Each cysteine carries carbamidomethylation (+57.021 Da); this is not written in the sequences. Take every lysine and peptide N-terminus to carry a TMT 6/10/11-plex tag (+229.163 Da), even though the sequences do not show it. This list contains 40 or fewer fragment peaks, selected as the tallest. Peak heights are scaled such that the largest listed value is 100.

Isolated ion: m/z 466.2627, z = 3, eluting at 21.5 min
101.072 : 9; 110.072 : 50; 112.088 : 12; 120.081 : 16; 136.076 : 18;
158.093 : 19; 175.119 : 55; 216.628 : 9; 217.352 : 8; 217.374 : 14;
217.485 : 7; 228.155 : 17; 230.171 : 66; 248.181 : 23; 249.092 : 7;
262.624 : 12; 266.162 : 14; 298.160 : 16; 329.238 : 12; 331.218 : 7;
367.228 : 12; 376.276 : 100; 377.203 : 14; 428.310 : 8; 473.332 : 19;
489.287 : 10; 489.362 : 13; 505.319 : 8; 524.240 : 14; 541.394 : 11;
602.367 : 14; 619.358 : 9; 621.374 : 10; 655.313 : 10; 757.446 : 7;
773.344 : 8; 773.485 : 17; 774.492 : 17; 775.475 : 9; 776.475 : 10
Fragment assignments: tag ion = 230.171, y1 = 376.276, b1 = 377.203, y2 = 489.362, b2 = 524.240, y5-NH3 = 757.446
Peptide: M(ox)M(ox)VGNNLK - 0.99
Mods: oxidation on M1 and oxidation on M2; Calculated monoisotopic mass: 1395.7620 Da; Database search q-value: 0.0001; Observed mass: 1395.766 Da; Order not fixed by the main ion series: V3-N6

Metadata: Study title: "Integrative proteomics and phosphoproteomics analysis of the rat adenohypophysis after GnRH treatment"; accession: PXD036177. organism=Rattus norvegicus. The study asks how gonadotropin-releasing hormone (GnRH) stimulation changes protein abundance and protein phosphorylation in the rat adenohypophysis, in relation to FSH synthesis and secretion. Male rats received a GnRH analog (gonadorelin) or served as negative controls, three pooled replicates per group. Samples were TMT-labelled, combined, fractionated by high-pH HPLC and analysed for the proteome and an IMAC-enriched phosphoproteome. Conditions of this sample: material: adenohypophysis; multiplexed conditions: negative control and GnRH (gonadorelin) treated. The protease here was trypsin. Data were collected with HCD fragmentation on Q Exactive HF.